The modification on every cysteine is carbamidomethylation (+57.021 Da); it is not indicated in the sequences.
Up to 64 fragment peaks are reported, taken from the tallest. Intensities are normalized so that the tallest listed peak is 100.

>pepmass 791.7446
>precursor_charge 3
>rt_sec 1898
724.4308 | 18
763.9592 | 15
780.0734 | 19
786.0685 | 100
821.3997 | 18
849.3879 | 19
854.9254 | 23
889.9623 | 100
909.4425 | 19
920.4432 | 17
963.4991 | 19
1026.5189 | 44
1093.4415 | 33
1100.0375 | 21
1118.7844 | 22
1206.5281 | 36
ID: QYFRPEFLNRLDEMIVFR - 0.90
Modified residues: none; Molecular formula: C110H165N29O28S; Explained intensity: 65%; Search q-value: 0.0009; Observed mass: 2372.212 Da; Order not shown by the fragments: Q1-R4, P5-E6, F7-L11, D12-E13, I15-V16
Peak identities: 889.9623 y14++ | 786.0685 parent-NH3+++ | 1026.5189 b16++ | 854.9254 b13++ | 1100.0375 b17++ | 909.4425 y7 | 821.3997 b6 | 920.4432 b14++

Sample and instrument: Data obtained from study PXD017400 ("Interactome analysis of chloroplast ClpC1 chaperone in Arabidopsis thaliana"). The sample material stems from Arabidopsis thaliana. Conditions of this sample: material: rosette leaf, StrepTactin affinity eluate. Proteolysis: trypsin. The instrument in this experiment was Q Exactive.